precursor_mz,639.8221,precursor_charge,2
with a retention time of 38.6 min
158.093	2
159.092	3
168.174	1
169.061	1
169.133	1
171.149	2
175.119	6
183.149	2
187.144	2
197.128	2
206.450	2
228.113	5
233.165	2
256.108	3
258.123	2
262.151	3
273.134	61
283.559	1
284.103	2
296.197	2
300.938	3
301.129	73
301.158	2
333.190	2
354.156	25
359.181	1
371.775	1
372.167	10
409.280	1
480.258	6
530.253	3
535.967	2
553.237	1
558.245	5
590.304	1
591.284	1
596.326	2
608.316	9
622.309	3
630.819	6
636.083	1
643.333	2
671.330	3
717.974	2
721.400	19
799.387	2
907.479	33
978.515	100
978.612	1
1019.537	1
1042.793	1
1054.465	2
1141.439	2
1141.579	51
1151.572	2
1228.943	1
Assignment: HYAWIQFASR
Confidence: high, 99%
Elemental formula: C61H83N17O14 | Theoretical neutral mass: 1277.6305 Da | Mass error: -0.7 ppm | Bonds covered: 9 of 9 | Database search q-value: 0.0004 | Neutral mass: 1277.630 Da
Peak assignments:
158.093	2 y1-NH3
159.092	3 imm(W)
168.174	1 n/a
169.061	1 n/a
169.133	1 n/a
171.149	2 n/a
175.119	6 y1
183.149	2 n/a
187.144	2 n/a
197.128	2 n/a
206.450	2 n/a
228.113	5 n/a
233.165	2 n/a
256.108	3 n/a
258.123	2 int AW
262.151	3 y2
273.134	61 a2
283.559	1 n/a
284.103	2 n/a
296.197	2 n/a
300.938	3 n/a
301.129	73 b2
301.158	2 n/a
333.190	2 y3
354.156	25 b3-H2O
359.181	1 n/a
371.775	1 n/a
372.167	10 b3
409.280	1 n/a
480.258	6 y4
530.253	3 a4
535.967	2 n/a
553.237	1 n/a
558.245	5 b4
590.304	1 y5-H2O
591.284	1 y5-NH3
596.326	2 n/a
608.316	9 y5
622.309	3 n/a
630.819	6 parent-H2O²⁺
636.083	1 n/a
643.333	2 a5
671.330	3 b5
717.974	2 n/a
721.400	19 y6
799.387	2 b6
907.479	33 y7
978.515	100 y8
978.612	1 n/a
1019.537	1 n/a
1042.793	1 n/a
1054.465	2 n/a
1141.439	2 n/a
1141.579	51 y9
1151.572	2 n/a
1228.943	1 n/a

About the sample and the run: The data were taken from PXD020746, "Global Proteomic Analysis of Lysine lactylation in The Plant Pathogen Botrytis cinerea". Conditions of this sample: organism: Botrytis cinerea; strain: B05.10; material: mycelium; genotype: wild type; medium: YEPD; extract: anti-lactyllysine enriched tryptic peptides. The enzyme used for digestion was trypsin. Mass spectrometer: Q Exactive HF. Fragmentation method: HCD.